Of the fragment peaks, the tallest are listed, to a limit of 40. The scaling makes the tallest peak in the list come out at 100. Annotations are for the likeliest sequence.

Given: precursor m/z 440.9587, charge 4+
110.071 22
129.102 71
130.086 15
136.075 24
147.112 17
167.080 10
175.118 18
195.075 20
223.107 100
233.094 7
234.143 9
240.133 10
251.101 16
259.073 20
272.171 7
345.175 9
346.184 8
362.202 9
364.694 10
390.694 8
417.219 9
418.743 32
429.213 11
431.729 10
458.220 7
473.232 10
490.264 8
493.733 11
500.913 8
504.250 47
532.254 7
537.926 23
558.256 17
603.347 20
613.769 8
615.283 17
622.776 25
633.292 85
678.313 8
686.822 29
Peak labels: 175.118 y1, 272.171 y2, 364.694 y6++, 429.213 y7++, 493.733 y8++, 558.256 y9++, 622.776 y10++, 686.822 y11++, 458.220 y11+++, 500.913 y12+++, 613.769 y10-H2O++, 678.313 y11-NH3++, 233.094 a2
Potential peptides:
  MEKKEEEENGERPR (very high, 99%)
PTMs: none
Theoretical neutral mass: 1759.8159 Da
Bond coverage: 9 of 13
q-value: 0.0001
Protein: PHD finger protein 14 (PHF14, O94880)
Residues: 99-112
Species: Homo sapiens
Observed mass: 1759.806 Da

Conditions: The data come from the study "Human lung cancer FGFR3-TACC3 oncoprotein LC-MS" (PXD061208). Material from Homo sapiens was analysed. The digest was prepared with trypsin. Setup: Orbitrap Exploris 480, HCD.